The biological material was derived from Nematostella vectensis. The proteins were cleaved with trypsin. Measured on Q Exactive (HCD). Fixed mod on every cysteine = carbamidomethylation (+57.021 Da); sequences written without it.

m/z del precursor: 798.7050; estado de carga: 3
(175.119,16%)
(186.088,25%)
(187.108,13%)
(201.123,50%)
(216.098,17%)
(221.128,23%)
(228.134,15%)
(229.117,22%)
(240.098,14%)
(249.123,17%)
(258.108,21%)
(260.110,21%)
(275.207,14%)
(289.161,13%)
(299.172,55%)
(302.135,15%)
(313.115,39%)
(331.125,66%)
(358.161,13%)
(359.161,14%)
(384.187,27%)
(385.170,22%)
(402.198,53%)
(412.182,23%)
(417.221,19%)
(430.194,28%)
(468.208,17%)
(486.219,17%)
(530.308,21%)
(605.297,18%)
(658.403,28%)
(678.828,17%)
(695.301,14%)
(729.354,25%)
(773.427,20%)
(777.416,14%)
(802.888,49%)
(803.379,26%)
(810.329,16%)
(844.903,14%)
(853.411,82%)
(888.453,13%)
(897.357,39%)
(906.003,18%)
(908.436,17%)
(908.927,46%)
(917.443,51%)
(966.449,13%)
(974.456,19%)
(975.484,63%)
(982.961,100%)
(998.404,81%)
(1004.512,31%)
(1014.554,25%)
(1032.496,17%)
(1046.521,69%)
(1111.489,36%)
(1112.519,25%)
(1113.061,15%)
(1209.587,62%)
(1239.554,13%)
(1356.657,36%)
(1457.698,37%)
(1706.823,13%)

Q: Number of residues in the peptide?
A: 21 residues in total.

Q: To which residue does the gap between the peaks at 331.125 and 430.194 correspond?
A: That is a gap of 99.069, so it matches valine (V) (residue mass 99.068).

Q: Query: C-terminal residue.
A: Arginine (R)

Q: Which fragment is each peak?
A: 175.119 [y(1) +R] | 289.161 [y(2) +N] | 417.221 [y(3) +Q] | 530.308 [y(4) +L] | 658.403 [y(5) +K] | 773.427 [y(6) +D] | 888.453 [y(7) +D] | 975.484 [y(8) +S] | 1046.521 [y(9) +A] | 1209.587 [y(10) +Y] | 605.297 [y(10)²⁺] | 1356.657 [y(11) +F] | 678.828 [y(11)²⁺] | 1457.698 [y(12) +T] | 729.354 [y(12)²⁺] | 802.888 [y(13)²⁺ +F] | 853.411 [y(14)²⁺ +T] | 917.443 [y(15)²⁺ +Q] | 982.961 [y(16)²⁺ +M] | 1032.496 [y(17)²⁺ +V] | 216.098 [b(3) +AGS] | 331.125 [b(4) +D] | 430.194 [b(5) +V] | 844.903 [y(14)-NH3²⁺] | 908.436 [y(15)-H2O²⁺] | 908.927 [y(15)-NH3²⁺] | 974.456 [y(16)-NH3²⁺] | 313.115 [b(4)-H2O] | 412.182 [b(5)-H2O] | 402.198 [a(5)] | 221.128 [int TF-CO] | 249.123 [int TF] | 302.135 [int SDV]

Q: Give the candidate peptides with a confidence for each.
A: AGSDVMQTFTFYASDDKLQNR
Reliability: 0.99